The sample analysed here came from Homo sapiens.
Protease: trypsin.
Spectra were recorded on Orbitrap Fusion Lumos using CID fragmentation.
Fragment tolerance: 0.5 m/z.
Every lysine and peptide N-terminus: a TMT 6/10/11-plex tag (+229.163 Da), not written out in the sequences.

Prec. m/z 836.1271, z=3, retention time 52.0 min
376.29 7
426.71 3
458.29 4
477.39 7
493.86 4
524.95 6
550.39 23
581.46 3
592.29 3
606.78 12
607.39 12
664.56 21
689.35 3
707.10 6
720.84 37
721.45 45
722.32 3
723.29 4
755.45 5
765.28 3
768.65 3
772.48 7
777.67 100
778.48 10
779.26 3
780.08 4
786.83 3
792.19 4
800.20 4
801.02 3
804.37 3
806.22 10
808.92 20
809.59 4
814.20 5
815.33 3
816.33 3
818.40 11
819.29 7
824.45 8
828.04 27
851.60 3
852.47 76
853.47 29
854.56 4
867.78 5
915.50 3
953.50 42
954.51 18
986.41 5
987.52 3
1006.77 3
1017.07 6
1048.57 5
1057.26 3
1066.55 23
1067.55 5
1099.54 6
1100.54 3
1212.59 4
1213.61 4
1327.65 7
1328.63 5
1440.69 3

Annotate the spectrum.
376.29 -> y1, 592.29 -> y3, 755.45 -> y4, 852.47 -> y5, 426.71 -> y5^2, 953.50 -> y6, 1066.55 -> y7, 458.29 -> b2, 915.50 -> b5, 986.41 -> b6, 1099.54 -> b7, 550.39 -> b7^2, 1212.59 -> b8, 606.78 -> b8^2, 1327.65 -> b9, 664.56 -> b9^2, 1440.69 -> b10, 720.84 -> b10^2, 777.67 -> b11^2, 828.04 -> b12^2, 1048.57 -> y7-H2O, 853.47 -> y5 isotope, 954.51 -> y6 isotope, 987.52 -> b6 isotope, 1067.55 -> y7 isotope, 1100.54 -> b7 isotope, 1328.63 -> b9 isotope

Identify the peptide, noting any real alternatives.
EVYFM(ox)AIIDILTPYDTK
Chance of being right: 99%
Competing matches: none found

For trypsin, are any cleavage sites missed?
Zero missed sites.

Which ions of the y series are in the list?
y1, y3, y4, y5, y6 and y7.

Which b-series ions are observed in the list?
b2, b5, b6, b7, b8, b9, b10, b11 and b12.

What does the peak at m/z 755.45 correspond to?
You are looking at y4 at m/z 755.45, which corresponds to the last 4 residues (YDTK), charge 1+.